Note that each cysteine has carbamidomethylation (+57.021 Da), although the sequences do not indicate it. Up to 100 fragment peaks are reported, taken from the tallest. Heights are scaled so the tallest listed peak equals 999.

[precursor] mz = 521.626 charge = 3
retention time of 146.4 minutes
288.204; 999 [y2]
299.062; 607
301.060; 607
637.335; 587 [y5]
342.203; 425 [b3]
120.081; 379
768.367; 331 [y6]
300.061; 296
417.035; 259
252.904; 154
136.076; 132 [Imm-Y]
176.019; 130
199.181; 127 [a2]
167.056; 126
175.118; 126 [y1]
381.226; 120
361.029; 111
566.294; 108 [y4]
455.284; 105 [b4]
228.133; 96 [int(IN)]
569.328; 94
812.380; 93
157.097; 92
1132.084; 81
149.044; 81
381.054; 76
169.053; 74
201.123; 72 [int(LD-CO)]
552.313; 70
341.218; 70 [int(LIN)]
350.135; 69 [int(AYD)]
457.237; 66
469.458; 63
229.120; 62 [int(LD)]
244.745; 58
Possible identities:
1. ILDLINLMAYDLR - near certain
Elemental formula: C71H119N17O20S
Monoisotopic mass: 1561.8538 Da
Intensity explained: 48%
Cleavages seen: 7 of 12
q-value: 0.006
Neutral mass: 1561.856 Da
Order taken from the database: I1-D3, I5-L7, Y10-D11

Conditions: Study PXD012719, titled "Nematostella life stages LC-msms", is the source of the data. The sample is from Nematostella vectensis. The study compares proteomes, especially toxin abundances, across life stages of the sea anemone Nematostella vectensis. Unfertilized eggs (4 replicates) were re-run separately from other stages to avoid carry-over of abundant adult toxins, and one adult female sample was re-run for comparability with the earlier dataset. Digestion: trypsin. The spectra come from Q Exactive, and fragmentation was by HCD.